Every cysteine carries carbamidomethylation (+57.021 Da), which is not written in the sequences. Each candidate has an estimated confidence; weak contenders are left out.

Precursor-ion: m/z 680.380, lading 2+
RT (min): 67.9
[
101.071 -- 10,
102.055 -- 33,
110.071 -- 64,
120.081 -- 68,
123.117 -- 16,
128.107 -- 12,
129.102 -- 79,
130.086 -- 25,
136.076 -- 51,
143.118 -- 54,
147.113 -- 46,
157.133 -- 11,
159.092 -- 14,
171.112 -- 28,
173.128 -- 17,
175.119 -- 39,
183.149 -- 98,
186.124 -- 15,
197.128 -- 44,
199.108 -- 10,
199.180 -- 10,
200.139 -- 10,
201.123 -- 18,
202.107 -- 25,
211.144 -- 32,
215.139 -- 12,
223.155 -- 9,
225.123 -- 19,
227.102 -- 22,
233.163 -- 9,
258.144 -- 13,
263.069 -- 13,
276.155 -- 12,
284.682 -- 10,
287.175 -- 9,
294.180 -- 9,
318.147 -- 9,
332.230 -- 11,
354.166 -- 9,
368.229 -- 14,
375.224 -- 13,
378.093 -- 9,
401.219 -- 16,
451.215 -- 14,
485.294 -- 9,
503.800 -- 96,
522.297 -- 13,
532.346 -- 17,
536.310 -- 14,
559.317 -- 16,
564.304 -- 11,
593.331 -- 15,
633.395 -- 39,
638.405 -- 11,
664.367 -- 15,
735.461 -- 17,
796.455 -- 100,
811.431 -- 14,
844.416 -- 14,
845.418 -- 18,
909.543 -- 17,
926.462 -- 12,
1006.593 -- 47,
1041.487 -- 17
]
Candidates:
* (pyro)-QLEPIYTSLGKK [0.99]
Modifications: cyclisation to pyroglutamate on the N-terminus; Elemental formula: C63H102N14O19; Calculated monoisotopic mass: 1358.7446 Da; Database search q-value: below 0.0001; Species: Mus musculus; Neutral mass: 1358.745 Da
Fragment assignments:
147.113	y1
332.230	y3
532.346	y5
633.395	y6
796.455	y7
909.543	y8
1006.593	y9
503.800	y9²⁺
225.123	b2
354.166	b3
451.215	b4
564.304	b5
129.102	y1-H2O
130.086	y1-NH3
559.317	y10-H2O²⁺
197.128	a2
536.310	a5
258.144	int(SLG)
101.071	imm Q
102.055	imm E
136.076	imm Y

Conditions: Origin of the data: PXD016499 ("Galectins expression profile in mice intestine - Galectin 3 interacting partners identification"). Species: Mus musculus. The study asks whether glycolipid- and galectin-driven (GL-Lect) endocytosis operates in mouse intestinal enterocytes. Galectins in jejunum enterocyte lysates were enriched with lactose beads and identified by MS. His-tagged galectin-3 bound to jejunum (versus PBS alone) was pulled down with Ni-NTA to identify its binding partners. The sample: strain: C57BL/6; material: jejunum enterocytes. The proteins had been digested by trypsin. The fragmentation method was HCD.